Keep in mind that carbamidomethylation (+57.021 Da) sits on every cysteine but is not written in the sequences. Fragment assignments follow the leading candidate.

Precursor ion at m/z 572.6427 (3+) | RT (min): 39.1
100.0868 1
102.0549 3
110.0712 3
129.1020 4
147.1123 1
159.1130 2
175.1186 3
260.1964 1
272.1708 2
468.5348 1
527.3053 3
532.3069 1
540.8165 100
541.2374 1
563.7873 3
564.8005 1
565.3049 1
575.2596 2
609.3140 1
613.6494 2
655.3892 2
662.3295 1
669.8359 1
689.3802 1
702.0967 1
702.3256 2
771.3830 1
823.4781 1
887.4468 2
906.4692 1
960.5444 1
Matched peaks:
147.1123 y1 +K
689.3802 y6
575.2596 b5
771.3830 b7 +PV
129.1020 y1-H2O
662.3295 b12-NH3 2+
102.0549 immonium E
Sequences that fit:
#1 MTARDPVQKELATQK	0.90
Mods: none
Precursor mass error: +1.6 ppm
Matched intensity: 9%
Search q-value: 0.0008
Order not shown by the fragments: M1-D5, P6-V7, Q8-K9, E10-Q14

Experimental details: Recorded for this sample: material: tempeh; extract: SDS lysate, S-Trap tryptic peptides. The proteins were cleaved with trypsin. The measurements used Orbitrap Exploris 480 as the mass spectrometer and HCD for fragmentation.